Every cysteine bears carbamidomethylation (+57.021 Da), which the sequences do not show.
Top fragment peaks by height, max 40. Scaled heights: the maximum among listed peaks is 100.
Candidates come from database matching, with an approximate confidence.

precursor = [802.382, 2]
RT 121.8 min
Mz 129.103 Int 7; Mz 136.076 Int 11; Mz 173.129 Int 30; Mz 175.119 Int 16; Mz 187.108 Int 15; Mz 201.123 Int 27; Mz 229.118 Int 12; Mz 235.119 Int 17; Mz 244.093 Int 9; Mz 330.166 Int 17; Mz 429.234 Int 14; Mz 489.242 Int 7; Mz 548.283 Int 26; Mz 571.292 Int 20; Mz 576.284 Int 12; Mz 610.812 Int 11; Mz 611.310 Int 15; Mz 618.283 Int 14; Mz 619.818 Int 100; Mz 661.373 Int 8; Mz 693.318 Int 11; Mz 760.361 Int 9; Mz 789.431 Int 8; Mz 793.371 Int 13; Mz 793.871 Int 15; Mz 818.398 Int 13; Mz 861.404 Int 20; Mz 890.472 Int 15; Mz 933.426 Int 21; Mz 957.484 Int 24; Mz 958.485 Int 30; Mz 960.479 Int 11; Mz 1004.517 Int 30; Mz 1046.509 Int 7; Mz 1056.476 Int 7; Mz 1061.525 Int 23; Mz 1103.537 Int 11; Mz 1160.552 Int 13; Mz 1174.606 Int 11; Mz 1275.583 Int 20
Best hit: SLQDGGLDTVEANER - 0.99
Modified residues: none
Elemental formula: C64H106N20O28
Theoretical neutral mass: 1602.7485 Da
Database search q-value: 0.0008
Precursor neutral mass: 1602.749 Da
Residues the ladder does not order: S1-L2, T9-V10, A12-E14
Annotated peaks: 175.119 is y1 | 489.242 is y4 | 618.283 is y5 | 818.398 is y7 | 933.426 is y8 | 1046.509 is y9 | 1103.537 is y10 | 1160.552 is y11 | 1275.583 is y12 | 201.123 is b2 | 693.318 is y13-H2O++ | 173.129 is a2 | 793.371 is precursor-H2O++ | 793.871 is precursor-NH3++ | 330.166 is internal-LDT | 429.234 is internal-LDTV

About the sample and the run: The enzyme used for digestion was trypsin. Instrument and fragmentation method: Q Exactive, HCD.